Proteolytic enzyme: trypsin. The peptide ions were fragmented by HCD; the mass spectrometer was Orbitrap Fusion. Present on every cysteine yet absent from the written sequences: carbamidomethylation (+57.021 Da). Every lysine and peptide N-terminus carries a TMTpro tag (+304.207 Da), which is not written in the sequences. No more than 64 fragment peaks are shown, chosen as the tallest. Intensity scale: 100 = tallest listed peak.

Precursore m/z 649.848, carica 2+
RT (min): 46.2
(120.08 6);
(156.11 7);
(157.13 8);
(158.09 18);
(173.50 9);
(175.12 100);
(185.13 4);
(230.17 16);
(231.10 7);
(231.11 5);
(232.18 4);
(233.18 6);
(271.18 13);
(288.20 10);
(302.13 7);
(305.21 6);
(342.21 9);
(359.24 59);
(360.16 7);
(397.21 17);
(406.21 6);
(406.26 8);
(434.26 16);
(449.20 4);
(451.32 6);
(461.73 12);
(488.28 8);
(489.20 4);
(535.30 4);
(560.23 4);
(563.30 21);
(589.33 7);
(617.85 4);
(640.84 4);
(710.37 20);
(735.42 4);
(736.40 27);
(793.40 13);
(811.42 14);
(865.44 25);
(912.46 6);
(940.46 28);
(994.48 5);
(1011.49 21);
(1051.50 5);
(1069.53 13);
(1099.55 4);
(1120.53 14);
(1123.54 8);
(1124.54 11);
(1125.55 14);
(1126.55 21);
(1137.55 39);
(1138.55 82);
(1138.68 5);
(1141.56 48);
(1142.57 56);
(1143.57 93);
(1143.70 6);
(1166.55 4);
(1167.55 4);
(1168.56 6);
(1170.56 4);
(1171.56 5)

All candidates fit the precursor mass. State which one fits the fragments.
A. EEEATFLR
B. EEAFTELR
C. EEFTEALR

It's C: EEFTEALR. Series b and y, matched ions: 7 for A, 7 for B and 13 for C.

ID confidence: 0.99
Fragment matches:
175.12 y1
288.20 y2
359.24 y3
488.28 y4
589.33 y5
736.40 y6
865.44 y7
434.26 b1
563.30 b2
710.37 b3
811.42 b4
940.46 b5
1011.49 b6
158.09 y1-NH3
271.18 y2-NH3
342.21 y3-NH3
793.40 b4-H2O
406.26 a1
535.30 a2
912.46 a5
640.84 precursor-H2O²⁺
157.13 internal AL-CO
185.13 internal AL
231.10 internal TE
302.13 internal TEA
449.20 internal FTEA
120.08 imm F
305.21 cleaved tag